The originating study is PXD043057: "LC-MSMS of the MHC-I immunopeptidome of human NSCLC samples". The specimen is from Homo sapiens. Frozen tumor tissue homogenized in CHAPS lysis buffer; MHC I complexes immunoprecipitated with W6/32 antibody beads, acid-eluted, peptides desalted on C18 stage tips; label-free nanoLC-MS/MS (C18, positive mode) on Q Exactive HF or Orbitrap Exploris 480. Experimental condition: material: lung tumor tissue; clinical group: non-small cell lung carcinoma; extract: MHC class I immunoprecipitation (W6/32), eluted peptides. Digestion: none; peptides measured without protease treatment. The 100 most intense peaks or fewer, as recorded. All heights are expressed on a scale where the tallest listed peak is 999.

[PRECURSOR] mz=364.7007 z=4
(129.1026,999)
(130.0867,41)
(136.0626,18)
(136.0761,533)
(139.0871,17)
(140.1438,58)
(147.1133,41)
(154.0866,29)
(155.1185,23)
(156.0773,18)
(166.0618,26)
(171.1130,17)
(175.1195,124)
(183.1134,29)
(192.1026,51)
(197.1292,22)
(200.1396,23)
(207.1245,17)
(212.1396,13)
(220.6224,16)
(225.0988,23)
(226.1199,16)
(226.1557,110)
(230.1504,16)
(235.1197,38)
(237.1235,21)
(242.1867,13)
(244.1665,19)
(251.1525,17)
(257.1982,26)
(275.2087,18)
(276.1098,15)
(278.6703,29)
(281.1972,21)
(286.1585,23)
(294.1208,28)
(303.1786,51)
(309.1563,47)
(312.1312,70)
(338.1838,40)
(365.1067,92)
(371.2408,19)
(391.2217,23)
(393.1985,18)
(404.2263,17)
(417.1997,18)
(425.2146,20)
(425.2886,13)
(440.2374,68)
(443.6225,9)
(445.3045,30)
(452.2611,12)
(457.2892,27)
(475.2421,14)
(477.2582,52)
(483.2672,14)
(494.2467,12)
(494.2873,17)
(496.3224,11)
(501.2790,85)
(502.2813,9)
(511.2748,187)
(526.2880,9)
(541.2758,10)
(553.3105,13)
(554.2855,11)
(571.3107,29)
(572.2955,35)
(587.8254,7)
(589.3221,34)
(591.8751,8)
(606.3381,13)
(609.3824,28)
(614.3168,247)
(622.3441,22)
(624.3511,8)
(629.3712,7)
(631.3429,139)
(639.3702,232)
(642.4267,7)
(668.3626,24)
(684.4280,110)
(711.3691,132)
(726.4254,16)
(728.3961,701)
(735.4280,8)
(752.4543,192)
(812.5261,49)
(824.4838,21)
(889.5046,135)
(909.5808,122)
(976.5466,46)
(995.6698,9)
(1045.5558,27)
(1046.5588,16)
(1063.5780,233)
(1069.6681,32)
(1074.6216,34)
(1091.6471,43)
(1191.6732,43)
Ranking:
1. YTKSSHLKAHQR | 99%
Molecular formula: C63H102N22O18; Error: -0.4 ppm; Intensity explained: 42%; Bond coverage: 9 of 11; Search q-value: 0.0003; Order not fixed by the main ion series: Y1-T2, S5-H6
Fragment assignments: 175.1195 -> y1; 303.1786 -> y2; 440.2374 -> y3; 220.6224 -> y3++; 511.2748 -> y4; 639.3702 -> y5; 752.4543 -> y6; 976.5466 -> y8; 1063.5780 -> y9; 1191.6732 -> y10; 494.2467 -> y4-NH3; 622.3441 -> y5-NH3; 735.4280 -> y6-NH3; 587.8254 -> y10-NH3++; 237.1235 -> a2; 728.3961 -> p++; 294.1208 -> internal SSH-H2O; 312.1312 -> internal SSH; 338.1838 -> internal SHL; 425.2146 -> internal SSHL; 136.0761 -> immonium Y